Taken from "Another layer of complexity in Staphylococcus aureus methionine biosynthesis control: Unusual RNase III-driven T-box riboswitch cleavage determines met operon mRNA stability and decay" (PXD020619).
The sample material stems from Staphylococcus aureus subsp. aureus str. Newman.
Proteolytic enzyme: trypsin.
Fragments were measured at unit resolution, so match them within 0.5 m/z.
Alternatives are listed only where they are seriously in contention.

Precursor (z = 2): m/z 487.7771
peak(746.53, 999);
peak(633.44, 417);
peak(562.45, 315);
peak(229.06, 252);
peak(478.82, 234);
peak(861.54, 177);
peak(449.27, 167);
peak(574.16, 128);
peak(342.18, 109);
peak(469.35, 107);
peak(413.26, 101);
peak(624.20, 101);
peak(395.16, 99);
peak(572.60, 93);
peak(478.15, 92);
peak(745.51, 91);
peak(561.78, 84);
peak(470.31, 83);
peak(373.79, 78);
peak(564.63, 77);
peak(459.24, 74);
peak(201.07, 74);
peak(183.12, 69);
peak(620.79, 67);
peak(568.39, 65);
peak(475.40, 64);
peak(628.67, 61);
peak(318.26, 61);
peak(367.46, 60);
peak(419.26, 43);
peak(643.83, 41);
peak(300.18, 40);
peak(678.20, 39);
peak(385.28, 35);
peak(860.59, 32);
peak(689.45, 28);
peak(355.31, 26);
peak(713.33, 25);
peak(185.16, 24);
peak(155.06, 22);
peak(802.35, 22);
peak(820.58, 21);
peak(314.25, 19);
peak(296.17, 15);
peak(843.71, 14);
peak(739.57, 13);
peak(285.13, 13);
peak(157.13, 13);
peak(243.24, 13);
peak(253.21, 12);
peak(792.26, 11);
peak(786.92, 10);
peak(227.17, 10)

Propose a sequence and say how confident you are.
LDLALMYK(+8.01)
Assignment confidence: 0.99

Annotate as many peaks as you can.
155.06 -> y(1), 318.26 -> y(2), 449.27 -> y(3), 562.45 -> y(4), 633.44 -> y(5), 746.53 -> y(6), 373.79 -> y(6)++, 861.54 -> y(7), 229.06 -> b(2), 342.18 -> b(3), 413.26 -> b(4), 820.58 -> b(7), 300.18 -> y(2)-H2O, 314.25 -> a(3), 385.28 -> a(4), 478.82 -> prec-H2O++